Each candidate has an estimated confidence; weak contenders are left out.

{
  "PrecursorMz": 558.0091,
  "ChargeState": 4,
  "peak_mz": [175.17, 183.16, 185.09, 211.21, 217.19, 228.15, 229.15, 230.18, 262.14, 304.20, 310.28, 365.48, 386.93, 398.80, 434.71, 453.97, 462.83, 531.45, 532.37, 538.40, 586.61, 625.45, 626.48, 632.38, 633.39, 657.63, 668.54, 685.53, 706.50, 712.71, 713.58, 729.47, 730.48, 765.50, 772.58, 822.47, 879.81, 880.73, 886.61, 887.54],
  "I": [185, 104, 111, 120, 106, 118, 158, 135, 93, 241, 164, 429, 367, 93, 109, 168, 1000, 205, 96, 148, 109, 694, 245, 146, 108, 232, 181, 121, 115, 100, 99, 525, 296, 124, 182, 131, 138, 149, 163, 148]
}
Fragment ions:
| m/z | ion |
|---|---|
| 175.17 | y1 |
| 228.15 | b2 |
| 304.20 | y2 |
| 365.48 | y6 2+ |
| 531.45 | y4 |
| 532.37 | y4 isotope |
| 632.38 | y5 |
| 729.47 | y6 |
| 730.48 | y6 isotope |
| 765.50 | y12 2+ |
| 822.47 | y13 2+ |
| 879.81 | y14 2+ |
ID: INNEDNSQFK(+58.01)DHPTLNER, probability 0.65

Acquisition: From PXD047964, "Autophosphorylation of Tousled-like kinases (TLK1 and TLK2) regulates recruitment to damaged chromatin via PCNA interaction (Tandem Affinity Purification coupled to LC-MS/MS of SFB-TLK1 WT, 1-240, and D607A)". The origin of the sample is Homo sapiens. Experimental condition: strain: HEK293T; material: cells; treatment: tandem affinity purification with SFB-TLK1 bait; extract: streptavidin and S-protein affinity purified complexes. Digestion protease: trypsin. The instrument in this experiment was Orbitrap Fusion Lumos. The fragment scans are low resolution (about ±0.5 m/z).